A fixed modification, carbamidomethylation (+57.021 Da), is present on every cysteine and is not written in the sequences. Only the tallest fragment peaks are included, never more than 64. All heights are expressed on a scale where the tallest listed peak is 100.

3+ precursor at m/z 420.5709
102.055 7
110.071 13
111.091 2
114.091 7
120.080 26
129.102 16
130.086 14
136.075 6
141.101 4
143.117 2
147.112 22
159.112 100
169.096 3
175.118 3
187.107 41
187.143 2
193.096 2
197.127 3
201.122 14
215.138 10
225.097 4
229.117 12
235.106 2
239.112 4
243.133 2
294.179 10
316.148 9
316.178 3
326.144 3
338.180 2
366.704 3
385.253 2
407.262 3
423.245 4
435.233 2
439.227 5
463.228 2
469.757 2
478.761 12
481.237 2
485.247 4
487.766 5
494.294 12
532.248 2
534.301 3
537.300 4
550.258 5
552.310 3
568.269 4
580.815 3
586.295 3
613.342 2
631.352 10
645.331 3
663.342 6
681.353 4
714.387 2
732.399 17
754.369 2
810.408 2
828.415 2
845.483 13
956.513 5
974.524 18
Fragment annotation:
ion	m/z
y1	147.11
y2	294.18
y3	407.26
y4	494.29
y5	631.35
y5++	316.18
y6	732.40
y6++	366.70
y7	845.48
y7++	423.25
y8	974.52
y8++	487.77
y9++	537.30
y10++	580.82
b2	187.11
y1-H2O	129.10
y1-NH3	130.09
y5-H2O	613.34
y6-H2O	714.39
y8-H2O	956.51
y8-H2O++	478.76
b2-H2O	169.10
a2	159.11
internal LT-CO	187.14
internal LT-H2O	197.13
internal SL	201.12
internal LT	215.14
internal HS	225.10
internal VE	229.12
internal TH	239.11
internal EL	243.13
internal SVE	316.15
internal THS	326.14
internal HSL	338.18
internal LTHS	439.23
internal ELTH	481.24
internal HSLF	485.25
imm E	102.06
imm H	110.07
imm F	120.08
Top hit: VSVELTHSLFK
Confidence: 0.99
Also possible: nothing close
Chemical formula: C58H94N14O17 | Theoretical neutral mass: 1258.6921 Da | Intensity explained: 86% | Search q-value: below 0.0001 | Source protein: Junction plakoglobin (JUP, A0A671VSV9) | Taxon: Sparus aurata

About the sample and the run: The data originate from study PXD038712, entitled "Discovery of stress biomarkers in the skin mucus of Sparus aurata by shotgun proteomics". This sample is of Sparus aurata origin. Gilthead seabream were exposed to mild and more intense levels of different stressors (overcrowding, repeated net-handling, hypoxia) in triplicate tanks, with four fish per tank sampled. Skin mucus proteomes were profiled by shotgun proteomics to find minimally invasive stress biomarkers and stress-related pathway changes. Experimental condition: material: skin mucus; treatment: hypoxia. The digest was prepared with trypsin. Spectrometer: Q Exactive.